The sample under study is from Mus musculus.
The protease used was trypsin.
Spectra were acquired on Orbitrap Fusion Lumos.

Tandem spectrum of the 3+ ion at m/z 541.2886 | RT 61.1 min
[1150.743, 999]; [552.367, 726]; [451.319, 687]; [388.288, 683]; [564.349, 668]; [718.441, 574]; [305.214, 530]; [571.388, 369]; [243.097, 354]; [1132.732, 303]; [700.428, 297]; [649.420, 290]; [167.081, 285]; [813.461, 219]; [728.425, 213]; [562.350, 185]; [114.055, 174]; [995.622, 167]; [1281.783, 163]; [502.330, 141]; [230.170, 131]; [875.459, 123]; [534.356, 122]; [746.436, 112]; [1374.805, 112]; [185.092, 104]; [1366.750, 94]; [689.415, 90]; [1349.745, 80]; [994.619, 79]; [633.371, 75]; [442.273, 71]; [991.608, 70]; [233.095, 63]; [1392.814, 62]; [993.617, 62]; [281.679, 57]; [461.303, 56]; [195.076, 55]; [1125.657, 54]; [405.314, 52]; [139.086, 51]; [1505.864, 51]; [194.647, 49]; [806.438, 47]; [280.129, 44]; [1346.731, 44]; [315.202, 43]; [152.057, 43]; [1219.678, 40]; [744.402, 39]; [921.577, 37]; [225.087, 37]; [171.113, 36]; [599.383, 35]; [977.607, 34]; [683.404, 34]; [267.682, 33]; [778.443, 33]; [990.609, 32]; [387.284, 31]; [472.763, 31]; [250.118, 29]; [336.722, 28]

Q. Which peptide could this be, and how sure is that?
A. [+42.0106]-AEMK[+304.2071]S[+79.9663]PTK[+304.2071]
Confidence in the match: 99%

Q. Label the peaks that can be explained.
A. y1 +K[+304.2071] (451.319), y2 +T (552.367), y3 +P (649.420), b1 +[+42.0106]-A (114.055), b2 +E (243.097), b4 +MK[+304.2071] (806.438), y2-H2O (534.356), y2-H2O^2 (267.682), y4-H3PO4 (718.441), y5-H3PO4 (1150.743), y6-H3PO4 (1281.783), b2-H2O (225.087), b5-H3PO4 (875.459), a4 (778.443), internal MK[+304.2071] (564.349), intact tag (305.214)

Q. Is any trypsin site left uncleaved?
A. Cleavage did not occur after K4; the total is 1.

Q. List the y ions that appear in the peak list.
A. y1, y2 and y3.

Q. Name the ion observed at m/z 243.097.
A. The m/z 243.097 peak is b2, meaning the first 2 residues (AE), charge 1+.

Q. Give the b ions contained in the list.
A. b1, b2 and b4.